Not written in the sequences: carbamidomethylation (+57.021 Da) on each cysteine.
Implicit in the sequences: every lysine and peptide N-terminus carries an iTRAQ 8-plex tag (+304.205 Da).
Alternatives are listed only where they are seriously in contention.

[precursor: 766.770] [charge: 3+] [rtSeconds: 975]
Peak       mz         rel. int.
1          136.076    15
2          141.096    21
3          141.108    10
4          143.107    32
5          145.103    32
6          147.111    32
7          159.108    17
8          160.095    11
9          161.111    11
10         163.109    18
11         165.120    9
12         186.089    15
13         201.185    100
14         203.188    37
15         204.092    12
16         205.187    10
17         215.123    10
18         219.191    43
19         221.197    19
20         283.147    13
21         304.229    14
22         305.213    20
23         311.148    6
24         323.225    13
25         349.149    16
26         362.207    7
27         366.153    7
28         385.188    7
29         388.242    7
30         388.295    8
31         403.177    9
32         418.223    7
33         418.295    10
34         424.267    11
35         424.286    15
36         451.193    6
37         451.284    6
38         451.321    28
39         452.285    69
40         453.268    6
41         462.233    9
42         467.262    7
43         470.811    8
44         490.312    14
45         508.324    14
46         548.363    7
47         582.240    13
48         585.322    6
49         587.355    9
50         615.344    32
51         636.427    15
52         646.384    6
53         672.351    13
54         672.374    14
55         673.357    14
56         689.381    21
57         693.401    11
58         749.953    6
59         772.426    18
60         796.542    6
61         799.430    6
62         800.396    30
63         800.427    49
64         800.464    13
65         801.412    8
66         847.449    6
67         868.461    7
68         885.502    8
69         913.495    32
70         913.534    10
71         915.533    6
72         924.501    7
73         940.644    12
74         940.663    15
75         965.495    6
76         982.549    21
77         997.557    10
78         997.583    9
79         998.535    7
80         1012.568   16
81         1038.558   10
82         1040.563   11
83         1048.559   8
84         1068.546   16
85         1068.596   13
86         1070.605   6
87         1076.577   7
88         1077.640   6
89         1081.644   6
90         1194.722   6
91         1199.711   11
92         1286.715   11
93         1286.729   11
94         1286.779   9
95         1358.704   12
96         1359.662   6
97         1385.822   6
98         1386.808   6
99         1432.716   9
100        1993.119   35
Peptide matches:
  FYGQIVSGSDGKK - near certain
Modified residues: only the fixed ones; Molecular formula: C83[13C]21H168N25[15N]3O29; Calculated mass: 2297.3148 Da; Matched intensity: 29%; Bonds covered: 9 of 12; Protein match: Alpha-1,4 glucan phosphorylase (Ahy_B10g105641, A0A444X8G9); Position in protein: 280-292; Species: Arachis hypogaea
Annotated peaks: 136.076 (Y immonium); 305.213 (whole tag); 349.149 (int YGQ); 424.286 (a1); 451.321 (y1); 452.285 (b1); 462.233 (int YGQI); 587.355 (a2); 615.344 (b2); 672.374 (b3); 693.401 (y8^2+); 749.953 (y9^2+); 772.426 (a4); 800.427 (b4); 913.495 (b5); 924.501 (b12^2+); 940.644 (y3); 1012.568 (b6); 1199.711 (y6); 1286.729 (y7); 1358.704 (b10); 1385.822 (y8)

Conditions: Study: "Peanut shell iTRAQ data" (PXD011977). The analysed material came from Arachis hypogaea. Experimental condition: run type: fraction series; material: shell; extract: high-pH reversed-phase peptide fraction; itraq channels: mixed treatment conditions. Digestion: trypsin. What were the spectra measured on? TripleTOF 5600.